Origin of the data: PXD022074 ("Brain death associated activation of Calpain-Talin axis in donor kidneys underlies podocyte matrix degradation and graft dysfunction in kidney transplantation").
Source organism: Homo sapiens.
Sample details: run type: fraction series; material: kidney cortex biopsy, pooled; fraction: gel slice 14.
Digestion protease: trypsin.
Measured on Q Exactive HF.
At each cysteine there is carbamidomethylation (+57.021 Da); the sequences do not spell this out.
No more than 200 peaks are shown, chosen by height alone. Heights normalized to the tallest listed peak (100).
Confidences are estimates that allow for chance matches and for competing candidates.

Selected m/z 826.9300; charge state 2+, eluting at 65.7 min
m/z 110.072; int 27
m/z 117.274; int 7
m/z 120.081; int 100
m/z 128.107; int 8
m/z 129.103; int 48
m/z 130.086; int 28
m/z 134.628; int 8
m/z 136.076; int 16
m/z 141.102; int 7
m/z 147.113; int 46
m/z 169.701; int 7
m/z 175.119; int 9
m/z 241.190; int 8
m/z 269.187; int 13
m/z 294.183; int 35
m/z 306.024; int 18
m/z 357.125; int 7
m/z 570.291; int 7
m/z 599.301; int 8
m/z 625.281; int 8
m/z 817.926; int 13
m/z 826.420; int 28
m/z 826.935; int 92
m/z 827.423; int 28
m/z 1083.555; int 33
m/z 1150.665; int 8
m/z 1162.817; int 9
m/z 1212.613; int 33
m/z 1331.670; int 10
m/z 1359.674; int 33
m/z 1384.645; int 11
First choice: [Acetyl]-LLVVDRETDEFFK (very low, 35%)
Observed mass: 1651.845 Da
Peak assignments: {"120.081": "immonium F", "128.107": "a1", "129.103": "y1-H2O", "130.086": "y1-NH3", "147.113": "y1", "241.190": "a2", "269.187": "b2", "294.183": "y2", "570.291": "y4", "817.926": "precursor-H2O(2+)", "826.935": "precursor(2+)", "1083.555": "b9", "1212.613": "b10", "1359.674": "b11"}